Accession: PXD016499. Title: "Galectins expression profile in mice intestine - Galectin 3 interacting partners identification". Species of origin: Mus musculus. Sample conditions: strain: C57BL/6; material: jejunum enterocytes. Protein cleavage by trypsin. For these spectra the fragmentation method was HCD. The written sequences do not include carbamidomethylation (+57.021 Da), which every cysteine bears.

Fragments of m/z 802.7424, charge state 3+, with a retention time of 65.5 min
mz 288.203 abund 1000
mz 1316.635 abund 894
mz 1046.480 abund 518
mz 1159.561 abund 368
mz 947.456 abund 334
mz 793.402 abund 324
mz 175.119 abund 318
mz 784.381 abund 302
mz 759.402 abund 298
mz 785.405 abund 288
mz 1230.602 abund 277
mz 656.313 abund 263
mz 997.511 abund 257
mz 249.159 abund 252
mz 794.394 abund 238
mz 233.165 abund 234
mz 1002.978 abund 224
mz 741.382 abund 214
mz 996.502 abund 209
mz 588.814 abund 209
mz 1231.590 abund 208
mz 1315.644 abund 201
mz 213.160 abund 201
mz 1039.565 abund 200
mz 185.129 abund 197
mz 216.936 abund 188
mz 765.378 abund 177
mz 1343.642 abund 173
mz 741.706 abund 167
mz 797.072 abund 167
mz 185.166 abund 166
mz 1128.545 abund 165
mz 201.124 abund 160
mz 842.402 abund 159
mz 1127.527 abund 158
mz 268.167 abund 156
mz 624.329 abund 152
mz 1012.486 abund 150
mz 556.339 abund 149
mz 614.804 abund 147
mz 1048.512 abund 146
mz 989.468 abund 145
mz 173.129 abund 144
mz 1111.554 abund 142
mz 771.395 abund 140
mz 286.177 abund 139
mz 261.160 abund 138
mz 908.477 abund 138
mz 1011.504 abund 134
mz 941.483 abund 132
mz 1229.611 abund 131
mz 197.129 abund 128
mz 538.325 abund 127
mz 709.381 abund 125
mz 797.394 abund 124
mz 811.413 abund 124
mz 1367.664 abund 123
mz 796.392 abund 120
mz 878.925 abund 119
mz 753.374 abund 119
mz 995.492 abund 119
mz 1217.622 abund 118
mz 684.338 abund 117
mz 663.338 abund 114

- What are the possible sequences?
  IATVQHEFLHALGFWHEQSR (0.99)

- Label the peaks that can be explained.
  y1: 175.12
b2: 185.13
b3-H2O: 268.17
b3: 286.18
b10++: 588.81
b11++: 624.33
y5: 656.31
y11++: 684.34
b13++: 709.38
precursor-NH3+++: 797.07
y6: 842.40
y14++: 878.93
b8-H2O: 908.48
y15++: 947.46
y7: 989.47
y16-NH3++: 1002.98
y16++: 1011.50
b9: 1039.57
y8: 1046.48
y18++: 1111.55
y9: 1159.56
y10: 1230.60
y11: 1367.66

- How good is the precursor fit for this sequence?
  The theoretical m/z is 802.7416, which gives an error of +1.0 ppm.

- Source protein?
  Meprin A subunit beta (Mep1b, Q61847), residues 148 to 167.